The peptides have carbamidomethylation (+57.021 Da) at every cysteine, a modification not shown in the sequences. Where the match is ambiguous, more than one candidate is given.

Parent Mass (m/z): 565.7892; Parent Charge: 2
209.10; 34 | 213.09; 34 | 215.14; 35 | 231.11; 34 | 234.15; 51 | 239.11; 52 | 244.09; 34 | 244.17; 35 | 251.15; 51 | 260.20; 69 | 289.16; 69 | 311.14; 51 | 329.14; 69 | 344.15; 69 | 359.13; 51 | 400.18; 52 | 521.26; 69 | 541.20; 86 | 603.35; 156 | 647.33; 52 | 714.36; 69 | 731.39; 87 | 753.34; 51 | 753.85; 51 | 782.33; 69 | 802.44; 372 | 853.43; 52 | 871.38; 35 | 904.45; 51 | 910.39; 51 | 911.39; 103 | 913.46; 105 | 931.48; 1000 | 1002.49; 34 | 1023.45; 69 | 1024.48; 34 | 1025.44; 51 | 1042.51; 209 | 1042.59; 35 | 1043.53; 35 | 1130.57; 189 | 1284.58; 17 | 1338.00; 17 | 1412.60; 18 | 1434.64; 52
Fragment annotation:
- 260.20: y2
- 731.39: y6
- 802.44: y7
- 931.48: y8
- 329.14: b3
- 400.18: b4
- 871.38: b8
- 714.36: y6-NH3
- 913.46: y8-H2O
- 1042.51: y9-NH3
- 521.26: y9-H2O²⁺
- 311.14: b3-H2O
- 1130.57: precursor
- 244.09: internal QD
Sequence: AQEAQDDLLK, 0.90
Chemical formula: C47H79N13O19
Calculated monoisotopic mass: 1129.5615 Da
Matched intensity: 60%
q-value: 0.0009
Observed mass: 1129.564 Da
Order not shown by the fragments: A1-Q2, Q5-L8, L9-K10

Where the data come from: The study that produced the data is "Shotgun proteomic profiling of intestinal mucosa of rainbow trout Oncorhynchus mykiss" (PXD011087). organism=Oncorhynchus mykiss. Sample conditions: material: posterior intestinal mucosa; treatment: Yersinia ruckeri biotype 1 (CSF007-82) bath exposure; time: 3 days post exposure; extract: FASP tryptic digest. Proteolysis was carried out with trypsin. Spectra from TripleTOF 5600.